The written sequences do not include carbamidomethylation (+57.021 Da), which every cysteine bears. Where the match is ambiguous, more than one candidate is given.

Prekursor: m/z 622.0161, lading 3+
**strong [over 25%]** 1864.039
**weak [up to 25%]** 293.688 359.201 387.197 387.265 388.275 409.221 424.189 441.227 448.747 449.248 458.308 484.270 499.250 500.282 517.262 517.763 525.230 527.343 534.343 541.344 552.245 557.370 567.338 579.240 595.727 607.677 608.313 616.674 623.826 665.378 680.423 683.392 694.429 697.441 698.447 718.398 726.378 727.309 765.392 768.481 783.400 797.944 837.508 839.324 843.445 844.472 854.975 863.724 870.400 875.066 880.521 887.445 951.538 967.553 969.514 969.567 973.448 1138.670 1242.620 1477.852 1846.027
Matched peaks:
| m/z | ion |
|---|---|
| 359.201 | a3 |
| 387.197 | b3 |
| 448.747 | b8^2 |
| 449.248 | b8^2+i |
| 484.270 | b9^2 |
| 500.282 | b4 |
| 527.343 | y4 |
| 567.338 | y5-NH3 |
| 680.423 | y6-NH3 |
| 697.441 | y6 |
| 726.378 | b6 |
| 765.392 | b7-H2O |
| 768.481 | y7 |
| 783.400 | b7 |
| 951.538 | y9-NH3 |
| 1138.670 | y11 |
| 1477.852 | y14 |
| 1864.039 | p |
Peptide: RTEIPEGLAEALGVRPR
Chance of being right: 90%
Could also be: none
Modified residues: none; Chemical formula: C80H138N26O25; Protein's organism: Caulobacter vibrioides

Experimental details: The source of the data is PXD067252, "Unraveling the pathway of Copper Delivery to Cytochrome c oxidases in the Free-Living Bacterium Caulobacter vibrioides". Sample from Caulobacter vibrioides NA1000. The sample: strain: NA1000; material: whole cells. The proteins underwent trypsin digestion. Note that the instrument was timsTOF Pro.